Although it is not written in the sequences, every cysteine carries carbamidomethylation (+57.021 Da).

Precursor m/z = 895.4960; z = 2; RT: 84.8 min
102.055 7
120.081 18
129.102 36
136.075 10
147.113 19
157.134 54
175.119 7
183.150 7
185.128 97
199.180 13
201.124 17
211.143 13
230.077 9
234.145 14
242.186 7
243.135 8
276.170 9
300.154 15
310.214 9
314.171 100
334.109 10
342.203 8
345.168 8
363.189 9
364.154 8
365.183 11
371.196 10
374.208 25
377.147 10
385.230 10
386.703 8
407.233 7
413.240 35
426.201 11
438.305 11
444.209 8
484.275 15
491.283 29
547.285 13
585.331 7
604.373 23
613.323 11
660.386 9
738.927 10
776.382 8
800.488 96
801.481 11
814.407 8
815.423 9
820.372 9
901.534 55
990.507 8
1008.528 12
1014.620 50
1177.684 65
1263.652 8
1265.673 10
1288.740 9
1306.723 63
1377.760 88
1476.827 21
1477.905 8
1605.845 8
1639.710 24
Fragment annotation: 147.11 = y1 +K, 234.15 = y2 +S, 363.19 = y3 +E, 491.28 = y4 +K, 604.37 = y5 +L, 800.49 = y7 +PV, 901.53 = y8 +T, 1014.62 = y9 +L, 1177.68 = y10 +Y, 1306.72 = y11 +E, 1377.76 = y12 +A, 1476.83 = y13 +V, 738.93 = y13++, 185.13 = b2 +AL, 314.17 = b3 +E, 413.24 = b4 +V, 484.28 = b5 +A, 613.32 = b6 +E, 776.38 = b7 +Y, 990.51 = b9 +LT, 129.10 = y1-H2O, 157.13 = a2, 242.19 = LK internal, 243.14 = LE internal, 300.15 = EVA internal, 310.21 = PVL internal, 342.20 = LEV internal, 438.31 = PVLK internal, 102.06 = E immonium, 136.08 = Y immonium
Top candidate: ALEVAEYLTPVLKESK, 99%
PTMs: none | Molecular formula: C82H136N18O26 | Monoisotopic mass: 1788.9873 Da | Matched intensity: 73% | Bonds covered: 13 of 15 | Stretches of unproven order: A1-L2, P10-V11

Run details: Taxon: Homo sapiens. Protease: trypsin. The experiment used HCD for fragmentation.